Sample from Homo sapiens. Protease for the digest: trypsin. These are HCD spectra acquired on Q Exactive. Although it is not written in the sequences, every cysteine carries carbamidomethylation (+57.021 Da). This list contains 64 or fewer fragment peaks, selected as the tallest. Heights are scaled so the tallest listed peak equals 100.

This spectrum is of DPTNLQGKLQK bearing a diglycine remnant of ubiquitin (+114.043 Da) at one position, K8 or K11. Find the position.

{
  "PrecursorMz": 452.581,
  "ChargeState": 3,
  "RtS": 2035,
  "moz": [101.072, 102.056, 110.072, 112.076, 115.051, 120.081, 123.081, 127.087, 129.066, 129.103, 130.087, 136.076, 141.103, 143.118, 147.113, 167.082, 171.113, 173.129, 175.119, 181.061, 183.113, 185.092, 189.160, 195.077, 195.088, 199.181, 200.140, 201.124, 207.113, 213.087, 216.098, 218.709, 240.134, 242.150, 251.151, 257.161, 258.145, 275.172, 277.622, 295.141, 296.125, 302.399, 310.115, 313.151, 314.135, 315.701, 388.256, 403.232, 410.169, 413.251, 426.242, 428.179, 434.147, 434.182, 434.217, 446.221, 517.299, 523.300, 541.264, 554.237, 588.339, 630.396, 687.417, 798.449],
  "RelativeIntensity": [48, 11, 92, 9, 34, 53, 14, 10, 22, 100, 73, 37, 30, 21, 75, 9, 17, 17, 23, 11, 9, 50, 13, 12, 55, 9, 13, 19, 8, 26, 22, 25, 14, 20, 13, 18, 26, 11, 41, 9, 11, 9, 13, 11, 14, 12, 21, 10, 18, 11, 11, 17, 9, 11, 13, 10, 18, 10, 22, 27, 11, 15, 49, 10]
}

The site turns out to be K8: DPTNLQGK(gg)LQK. Looking at y(1) at 147.113, y(2) at 275.172 and y(3) at 388.256, the match is with K8, not with K11.

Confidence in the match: 99%
Fragment assignments:
ion	m/z
y(1)-H2O	129.103
y(1)	147.113
y(1)-NH3	130.087
a(2)	185.092
y(5)	687.417
Q immonium	101.072
y(2)-NH3	258.145
b(2)	213.087
b(5)	541.264
y(3)	388.256
y(2)-H2O	257.161
b(4)-H2O	410.169
b(4)	428.179
y(4)	630.396
b(3)	314.135
b(2)-H2O	195.077
y(4)^2+	315.701
int PTN	313.151
b(3)-H2O	296.125
y(2)	275.172
int GK(gg)L	413.251
y(6)-NH3	798.449
int PTN-H2O	295.141